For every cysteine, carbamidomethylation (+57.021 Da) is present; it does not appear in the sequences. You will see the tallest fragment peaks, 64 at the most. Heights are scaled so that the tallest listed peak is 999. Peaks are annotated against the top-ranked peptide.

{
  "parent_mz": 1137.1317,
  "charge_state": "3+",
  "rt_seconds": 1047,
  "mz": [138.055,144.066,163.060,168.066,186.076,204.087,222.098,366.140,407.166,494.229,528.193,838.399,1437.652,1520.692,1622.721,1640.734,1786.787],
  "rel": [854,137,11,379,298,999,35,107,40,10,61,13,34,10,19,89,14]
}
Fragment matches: none made
Best match: no peptide assigned

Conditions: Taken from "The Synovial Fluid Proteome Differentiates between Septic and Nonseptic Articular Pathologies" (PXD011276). Species of origin: Equus caballus. The study profiles the equine synovial fluid proteome to find protein markers that separate septic from non-septic joint disease, and osteoarthritis from osteochondrosis. Synovial fluid from clinically diagnosed horses and from healthy abattoir joints was compared by label-free quantitative proteomics. The runs here cover the healthy, osteoarthritis and osteochondrosis groups. Recorded for this sample: material: synovial fluid; health: healthy; collection: post mortem, abattoir; extract: ProteoMiner low-abundance protein enrichment, on-bead tryptic digest. Digest: trypsin. The data come from Q Exactive.